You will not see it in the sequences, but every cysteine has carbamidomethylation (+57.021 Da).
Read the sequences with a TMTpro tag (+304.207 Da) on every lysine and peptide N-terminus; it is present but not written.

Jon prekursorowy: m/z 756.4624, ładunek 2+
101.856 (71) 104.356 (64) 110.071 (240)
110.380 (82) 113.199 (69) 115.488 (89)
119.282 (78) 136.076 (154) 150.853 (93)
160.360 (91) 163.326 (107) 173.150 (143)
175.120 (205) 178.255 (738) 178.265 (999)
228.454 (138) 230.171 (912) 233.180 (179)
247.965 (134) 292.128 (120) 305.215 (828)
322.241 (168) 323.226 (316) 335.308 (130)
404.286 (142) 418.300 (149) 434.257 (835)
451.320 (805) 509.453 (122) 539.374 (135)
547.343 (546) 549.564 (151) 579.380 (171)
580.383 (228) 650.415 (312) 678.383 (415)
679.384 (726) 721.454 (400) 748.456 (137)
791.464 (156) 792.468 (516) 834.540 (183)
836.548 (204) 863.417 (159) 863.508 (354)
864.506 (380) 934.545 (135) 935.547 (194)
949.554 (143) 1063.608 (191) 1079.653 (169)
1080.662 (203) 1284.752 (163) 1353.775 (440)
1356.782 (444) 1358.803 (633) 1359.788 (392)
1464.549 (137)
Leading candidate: EIMIAAQK (99%)
Mass error: +4.2 ppm | Order not fixed by the main ion series: none
Identified fragments: 434.257 b_1 | 305.215 tag ion | 451.320 y_1 | 547.343 b_2 | 678.383 b_3 | 721.454 y_4 | 650.415 y_3 | 834.540 y_5 | 579.380 y_2 | 791.464 b_4

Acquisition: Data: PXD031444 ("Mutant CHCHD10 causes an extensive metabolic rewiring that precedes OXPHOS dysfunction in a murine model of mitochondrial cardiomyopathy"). Species of origin: Mus musculus. Recorded for this sample: material: heart. Enzyme used for proteolysis: trypsin. How were the spectra acquired? On Orbitrap Fusion Lumos, using HCD.